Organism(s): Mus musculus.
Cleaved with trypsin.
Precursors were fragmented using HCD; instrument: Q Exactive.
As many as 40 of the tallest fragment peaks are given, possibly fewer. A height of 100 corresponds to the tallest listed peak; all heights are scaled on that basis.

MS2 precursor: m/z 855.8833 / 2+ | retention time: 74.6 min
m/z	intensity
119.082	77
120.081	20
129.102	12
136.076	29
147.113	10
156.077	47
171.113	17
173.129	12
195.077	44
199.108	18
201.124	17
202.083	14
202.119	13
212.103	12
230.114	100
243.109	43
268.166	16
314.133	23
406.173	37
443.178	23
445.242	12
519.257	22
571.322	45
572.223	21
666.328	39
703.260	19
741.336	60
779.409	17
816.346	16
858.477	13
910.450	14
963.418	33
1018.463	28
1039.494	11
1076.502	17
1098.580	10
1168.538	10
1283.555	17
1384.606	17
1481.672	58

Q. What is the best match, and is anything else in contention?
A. TQPTDEEMLFIYSH, confident, 99%

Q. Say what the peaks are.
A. imm(F) 120.081; imm(Y) 136.076; y1 156.077; internal PT-CO 171.113; internal PT 199.108; a2 202.119; b2-H2O 212.103; b2 230.114; y2 243.109; internal PTD 314.133; y3 406.173; internal PTDE 443.178; y4 519.257; internal PTDEE 572.223; y5 666.328; internal PTDEEM 703.260; y12^2 741.336; y6 779.409; y7 910.450; y8 1039.494; y9 1168.538; y10 1283.555; y11 1384.606; y12 1481.672

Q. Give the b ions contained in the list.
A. b2.

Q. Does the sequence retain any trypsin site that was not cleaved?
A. No.

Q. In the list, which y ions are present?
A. y1, y2, y3, y4, y5, y6, y7, y8, y9, y10, y11 and y12.